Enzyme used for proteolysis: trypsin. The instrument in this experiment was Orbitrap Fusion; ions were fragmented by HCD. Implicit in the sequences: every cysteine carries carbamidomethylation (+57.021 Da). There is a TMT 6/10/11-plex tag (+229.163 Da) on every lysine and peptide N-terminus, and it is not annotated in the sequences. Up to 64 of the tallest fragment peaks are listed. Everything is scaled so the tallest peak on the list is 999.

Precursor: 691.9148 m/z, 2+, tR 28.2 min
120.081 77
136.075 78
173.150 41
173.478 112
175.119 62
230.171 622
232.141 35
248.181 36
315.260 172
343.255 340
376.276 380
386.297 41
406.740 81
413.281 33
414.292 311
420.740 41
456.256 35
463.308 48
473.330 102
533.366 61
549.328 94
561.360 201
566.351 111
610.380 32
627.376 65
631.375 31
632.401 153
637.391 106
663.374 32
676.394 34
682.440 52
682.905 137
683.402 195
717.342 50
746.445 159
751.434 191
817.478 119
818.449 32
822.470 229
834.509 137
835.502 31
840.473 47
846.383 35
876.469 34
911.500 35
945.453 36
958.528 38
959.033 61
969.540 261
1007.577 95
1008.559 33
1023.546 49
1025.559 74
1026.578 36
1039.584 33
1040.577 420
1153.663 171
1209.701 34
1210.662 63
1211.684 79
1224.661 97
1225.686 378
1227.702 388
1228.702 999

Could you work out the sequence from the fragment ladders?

With m/z 691.9148 and charge 2+, the precursor has a neutral mass of 1381.815 Da.

From the C-terminus, the y series, with water plus one proton (19.018) as its origin:
y1 376.276: +357.258 = K(+229.16)
y2 566.351: +190.075 = W(+3.99)
y3 637.391: +71.040 = A
y4 751.434: +114.043 = N
y5 822.470: +71.036 = A
y6 969.540: +147.070 = F
y7 1040.577: +71.037 = A
From: last y ion; to: whole peptide (MH+); difference: 342.25 = L/I with the terminal +229.16

The b-ion series, read from the N-terminus, with a start of 1.007 (one proton):
b1 343.255: +342.248 = L/I with the terminal +229.16
b2 414.292: +71.037 = A
b3 561.360: +147.068 = F
b4 632.401: +71.041 = A
b5 746.445: +114.044 = N
b6 817.478: +71.033 = A
What remains between the final b ion and the whole peptide (MH+, less water)? 547.33 = a stretch of undetermined residues

This spectrum was matched to LAFANAW[Trp->Kynurenin]K, which has a computed mass of 1381.812 Da. Telling L from I takes more than these masses.

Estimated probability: 0.90
Peak labels: 376.276: y1, 566.351: y2, 637.391: y3, 751.434: y4, 822.470: y5, 969.540: y6, 1040.577: y7, 343.255: b1, 414.292: b2, 561.360: b3, 632.401: b4, 746.445: b5, 817.478: b6, 549.328: y2-NH3, 1023.546: y7-NH3, 315.260: a1, 386.297: a2, 533.366: a3, 682.905: p-H2O(2+), 683.402: p-NH3(2+), 120.081: F immonium, 230.171: whole tag